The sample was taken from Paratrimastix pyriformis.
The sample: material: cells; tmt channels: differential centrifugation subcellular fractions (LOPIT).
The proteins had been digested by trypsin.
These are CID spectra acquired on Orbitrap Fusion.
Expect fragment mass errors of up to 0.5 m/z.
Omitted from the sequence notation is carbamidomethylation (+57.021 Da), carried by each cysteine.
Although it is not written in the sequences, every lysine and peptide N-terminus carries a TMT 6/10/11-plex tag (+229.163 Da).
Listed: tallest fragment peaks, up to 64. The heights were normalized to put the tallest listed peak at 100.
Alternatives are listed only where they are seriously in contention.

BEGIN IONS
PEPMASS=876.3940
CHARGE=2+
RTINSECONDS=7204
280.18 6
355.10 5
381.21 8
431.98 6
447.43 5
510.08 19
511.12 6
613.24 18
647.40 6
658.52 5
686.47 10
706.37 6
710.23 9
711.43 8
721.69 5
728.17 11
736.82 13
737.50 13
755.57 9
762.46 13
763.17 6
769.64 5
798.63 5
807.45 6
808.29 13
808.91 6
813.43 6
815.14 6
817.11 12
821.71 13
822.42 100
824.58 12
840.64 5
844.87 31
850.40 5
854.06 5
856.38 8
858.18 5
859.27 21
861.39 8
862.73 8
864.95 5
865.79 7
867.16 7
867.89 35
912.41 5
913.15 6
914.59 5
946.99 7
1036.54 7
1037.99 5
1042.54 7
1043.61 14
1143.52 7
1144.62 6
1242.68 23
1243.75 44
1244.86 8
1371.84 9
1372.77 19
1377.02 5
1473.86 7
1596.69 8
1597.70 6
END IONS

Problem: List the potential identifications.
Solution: FNYGEAMTVETCT
Posterior probability: 0.99

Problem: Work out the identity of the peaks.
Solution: {"280.18": "y2", "381.21": "y3", "510.08": "y4", "511.12": "y4 isotope", "710.23": "y6", "822.42": "b5-H2O", "840.64": "b5", "912.41": "y8", "1042.54": "b7", "1143.52": "b8", "1144.62": "b8 isotope", "1242.68": "b9", "1371.84": "b10"}